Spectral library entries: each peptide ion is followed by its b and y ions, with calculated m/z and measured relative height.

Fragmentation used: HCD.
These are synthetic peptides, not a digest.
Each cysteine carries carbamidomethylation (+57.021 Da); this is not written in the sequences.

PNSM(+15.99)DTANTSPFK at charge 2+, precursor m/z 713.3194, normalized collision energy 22
-----
	147.113 = 0.260 [y1]
	212.103 = 1.000 [b2]
	294.181 = 0.077 [y2]
	299.135 = 0.269 [b3]
	391.234 = 0.944 [y3]
	446.170 = 0.187 [b4]
	478.266 = 0.380 [y4]
	561.197 = 0.408 [b5]
	579.314 = 0.165 [y5]
	607.772 = 0.188 [y11++]
	664.793 = 0.377 [y12++]
	693.357 = 0.291 [y6]
	764.394 = 0.243 [y7]
	865.441 = 0.424 [y8]
	980.468 = 0.338 [y9]
	1035.405 = 0.196 [b10]
	1127.504 = 0.196 [y10]
	1214.536 = 0.767 [y11]
	1328.579 = 0.154 [y12]
-----

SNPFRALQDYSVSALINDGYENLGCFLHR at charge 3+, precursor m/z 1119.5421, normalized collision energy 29
-----
	175.119 = 0.633 [y1]
	202.082 = 0.201 [b2]
	312.178 = 0.603 [y2]
	425.262 = 0.315 [y3]
	508.758 = 0.109 [y8++]
	515.259 = 0.079 [b9++]
	572.330 = 0.256 [y4]
	573.280 = 0.052 [y9++]
	596.791 = 0.233 [b10++]
	602.305 = 0.193 [b5]
	640.307 = 0.380 [b11++]
	673.342 = 0.121 [b6]
	683.322 = 0.606 [y11++]
	732.361 = 0.258 [y5]
	733.357 = 0.437 [b13++]
	740.836 = 0.132 [y12++]
	768.876 = 0.245 [b14++]
	786.426 = 0.206 [b7]
	789.382 = 1.000 [y6]
	797.857 = 0.312 [y13++]
	825.418 = 0.180 [b15++]
	854.399 = 0.196 [y14++]
	902.466 = 0.361 [y7]
	910.941 = 0.105 [y15++]
	914.484 = 0.304 [b8]
	946.460 = 0.129 [y16++]
	989.976 = 0.118 [y17++]
	1016.509 = 0.494 [y8]
	1025.005 = 0.078 [b19++]
	1029.511 = 0.418 [b9]
	1145.552 = 0.545 [y9]
	1164.557 = 0.109 [y20++]
	1192.575 = 0.274 [b10]
	1279.607 = 0.184 [b11]
	1308.615 = 0.111 [y10]
	1365.637 = 0.460 [y11]
	1378.675 = 0.279 [b12]
	1465.707 = 0.103 [b13]
	1480.664 = 0.246 [y12]
	1536.744 = 0.252 [b14]
	1594.707 = 0.744 [y13]
	1649.828 = 0.216 [b15]
	1707.791 = 0.209 [y14]
-----

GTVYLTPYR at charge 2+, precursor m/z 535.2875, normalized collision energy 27
-----
	159.076 = 0.085 [b2]
	175.119 = 0.031 [y1]
	258.145 = 0.156 [b3]
	268.645 = 0.004 [y4++]
	325.187 = 0.004 [y5++]
	338.182 = 0.010 [y2]
	406.719 = 0.032 [y6++]
	421.208 = 0.078 [b4]
	435.235 = 0.351 [y3]
	456.253 = 0.041 [y7++]
	534.292 = 0.032 [b5]
	536.283 = 0.813 [y4]
	635.340 = 0.016 [b6]
	649.367 = 0.792 [y5]
	812.430 = 1.000 [y6]
	911.499 = 0.132 [y7]
-----

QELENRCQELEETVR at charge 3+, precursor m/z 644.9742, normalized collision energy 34
-----
	175.119 = 0.370 [y1]
	258.108 = 0.135 [b2]
	375.235 = 0.129 [y3]
	504.278 = 0.282 [y4]
	633.320 = 0.536 [y5]
	717.344 = 0.506 [y11++]
	746.404 = 0.494 [y6]
	781.865 = 0.360 [y12++]
	838.407 = 1.000 [y13++]
	902.928 = 0.244 [y14++]
-----

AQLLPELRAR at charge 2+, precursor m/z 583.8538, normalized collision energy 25
-----
	175.119 = 0.204 [y1]
	200.103 = 0.532 [b2]
	246.156 = 0.044 [y2]
	313.187 = 0.962 [b3]
	371.222 = 0.372 [y6++]
	426.271 = 0.275 [b4]
	427.764 = 0.222 [y7++]
	484.306 = 0.253 [y8++]
	515.341 = 0.292 [y4]
	548.335 = 0.092 [y9++]
	652.366 = 0.096 [b6]
	741.437 = 1.000 [y6]
	854.521 = 0.123 [y7]
	921.552 = 0.034 [b8]
	967.605 = 0.129 [y8]
	992.589 = 0.126 [b9]
-----

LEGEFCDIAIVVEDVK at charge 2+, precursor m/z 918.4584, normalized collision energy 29
-----
	147.113 = 0.113 [y1]
	243.134 = 0.585 [b2]
	246.181 = 0.226 [y2]
	300.155 = 0.351 [b3]
	361.208 = 0.187 [y3]
	429.198 = 0.304 [b4]
	490.251 = 0.373 [y4]
	576.266 = 0.097 [b5]
	589.319 = 0.612 [y5]
	630.829 = 0.041 [y11++]
	688.388 = 0.796 [y6]
	704.363 = 0.093 [y12++]
	736.297 = 0.059 [b6]
	797.395 = 0.027 [y14++]
	801.472 = 0.454 [y7]
	851.324 = 0.184 [b7]
	861.916 = 0.039 [y15++]
	872.509 = 1.000 [y8]
	964.408 = 0.082 [b8]
	985.593 = 0.359 [y9]
	1035.445 = 0.152 [b9]
	1100.620 = 0.648 [y10]
	1148.529 = 0.113 [b10]
	1247.598 = 0.053 [b11]
	1260.650 = 0.861 [y11]
	1407.719 = 0.694 [y12]
	1536.761 = 0.058 [y13]
	1593.783 = 0.335 [y14]
	1722.825 = 0.010 [y15]
-----

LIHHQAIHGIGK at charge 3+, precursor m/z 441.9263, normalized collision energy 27
-----
	147.113 = 0.128 [y1]
	204.134 = 0.175 [y2]
	227.175 = 0.107 [b2]
	256.153 = 0.164 [y5++]
	312.695 = 0.062 [y6++]
	350.698 = 0.139 [b6++]
	364.234 = 0.106 [b3]
	374.240 = 0.152 [y4]
	475.770 = 0.071 [b8++]
	480.772 = 0.626 [y9++]
	504.280 = 0.133 [b9++]
	511.299 = 0.277 [y5]
	549.302 = 1.000 [y10++]
	605.844 = 0.140 [y11++]
	695.420 = 0.064 [y7]
	700.389 = 0.115 [b6]
	813.473 = 0.087 [b7]
	823.478 = 0.090 [y8]
-----

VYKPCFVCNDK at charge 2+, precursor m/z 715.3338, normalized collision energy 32
-----
	147.113 = 0.056 [y1]
	262.140 = 0.040 [y2]
	263.139 = 0.069 [b2]
	376.183 = 0.034 [y3]
	520.220 = 0.175 [y8++]
	536.213 = 0.211 [y4]
	584.268 = 0.241 [y9++]
	584.768 = 0.112 [b9++]
	635.282 = 0.055 [y5]
	665.800 = 0.024 [y10++]
	782.350 = 0.093 [y6]
	942.381 = 0.096 [y7]
	1039.434 = 1.000 [y8]
	1167.529 = 0.070 [y9]
	1168.528 = 0.063 [b9]
-----

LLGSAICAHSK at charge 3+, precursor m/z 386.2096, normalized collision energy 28
-----
	147.113 = 0.057 [y1]
	227.175 = 0.161 [b2]
	234.145 = 0.150 [y2]
	301.639 = 0.039 [y5++]
	358.181 = 0.212 [y6++]
	371.204 = 0.185 [y3]
	393.700 = 0.192 [y7++]
	437.216 = 0.154 [y8++]
	442.241 = 0.187 [y4]
	465.727 = 0.281 [y9++]
	522.269 = 0.083 [y10++]
	602.271 = 1.000 [y5]
	715.356 = 0.483 [y6]
	786.393 = 0.229 [y7]
	873.425 = 0.066 [y8]
	930.446 = 0.159 [y9]
-----